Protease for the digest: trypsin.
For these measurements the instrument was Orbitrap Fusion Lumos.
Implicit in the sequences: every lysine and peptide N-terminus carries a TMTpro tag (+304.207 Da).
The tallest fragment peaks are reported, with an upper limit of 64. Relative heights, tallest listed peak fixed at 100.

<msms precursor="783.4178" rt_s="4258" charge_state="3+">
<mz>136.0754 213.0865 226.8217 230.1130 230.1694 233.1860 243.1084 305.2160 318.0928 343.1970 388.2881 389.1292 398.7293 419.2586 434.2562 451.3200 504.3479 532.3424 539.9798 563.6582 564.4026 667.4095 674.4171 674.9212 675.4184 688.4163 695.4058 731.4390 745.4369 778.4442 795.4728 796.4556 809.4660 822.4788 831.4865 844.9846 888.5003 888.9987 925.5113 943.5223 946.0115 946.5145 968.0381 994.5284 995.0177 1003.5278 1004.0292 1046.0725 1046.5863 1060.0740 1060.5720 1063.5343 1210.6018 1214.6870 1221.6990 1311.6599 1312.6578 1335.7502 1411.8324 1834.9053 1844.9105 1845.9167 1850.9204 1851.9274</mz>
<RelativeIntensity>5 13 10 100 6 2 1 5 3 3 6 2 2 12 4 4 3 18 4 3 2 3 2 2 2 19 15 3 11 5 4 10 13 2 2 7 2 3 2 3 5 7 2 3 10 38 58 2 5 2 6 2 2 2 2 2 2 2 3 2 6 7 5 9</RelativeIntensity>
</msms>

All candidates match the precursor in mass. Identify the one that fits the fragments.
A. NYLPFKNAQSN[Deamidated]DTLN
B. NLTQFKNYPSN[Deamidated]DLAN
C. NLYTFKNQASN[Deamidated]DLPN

The answer is NLYTFKNQASN[Deamidated]DLPN, option C. Number of matched b and y ions: 2 for A, 3 for B and 15 for C.

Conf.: 98%
Marked peaks:
mz,ion
230.1130,y2
343.1970,y3
419.2586,b1
532.3424,b2
695.4058,b3
796.4556,b4
943.5223,b5
688.4163,b6²⁺
745.4369,b7²⁺
809.4660,b8²⁺
844.9846,b9²⁺
888.5003,b10²⁺
946.0115,b11²⁺
1003.5278,b12²⁺
1060.0740,b13²⁺
213.0865,y2-NH3
778.4442,b4-H2O
925.5113,b5-H2O
994.5284,b12-H2O²⁺
995.0177,b12-NH3²⁺
504.3479,a2
667.4095,a3
243.1084,int. NQ
318.0928,int. SN[Deamidated]D
389.1292,int. ASN[Deamidated]D
795.4728,int. TFKN
822.4788,int. FKNQ
136.0754,Imm-Y
305.2160,intact tag
888.9987,b10²⁺+i
946.5145,b11²⁺+i
1004.0292,b12²⁺+i